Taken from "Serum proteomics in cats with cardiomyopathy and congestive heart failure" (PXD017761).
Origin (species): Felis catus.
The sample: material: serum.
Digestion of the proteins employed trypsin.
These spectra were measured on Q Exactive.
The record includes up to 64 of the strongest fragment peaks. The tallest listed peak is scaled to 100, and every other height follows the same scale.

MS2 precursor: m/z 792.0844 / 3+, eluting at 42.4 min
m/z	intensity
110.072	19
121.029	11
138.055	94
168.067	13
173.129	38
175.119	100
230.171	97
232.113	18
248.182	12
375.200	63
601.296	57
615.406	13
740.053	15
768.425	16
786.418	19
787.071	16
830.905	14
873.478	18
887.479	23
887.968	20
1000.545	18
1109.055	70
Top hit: SLGK[+229.1629]VGSK[+229.1629]C[+57.0215]C[+57.0215]THPEAER (85%)
Formula: C93[13C]8H170N28[15N]2O31S2; Bonds covered: 6 of 16; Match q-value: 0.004; Neutral mass: 2373.231 Da
Ions assigned:
110.072	19	imm. H
121.029	11	unassigned
138.055	94	unassigned
168.067	13	unassigned
173.129	38	a2
175.119	100	y1
230.171	97	tag ion
232.113	18	unassigned
248.182	12	unassigned
375.200	63	y3
601.296	57	y5
615.406	13	b4
740.053	15	unassigned
768.425	16	b10 2+
786.418	19	precursor-NH3 3+
787.071	16	unassigned
830.905	14	y12 2+
873.478	18	unassigned
887.479	23	b12 2+
887.968	20	unassigned
1000.545	18	b14 2+
1109.055	70	unassigned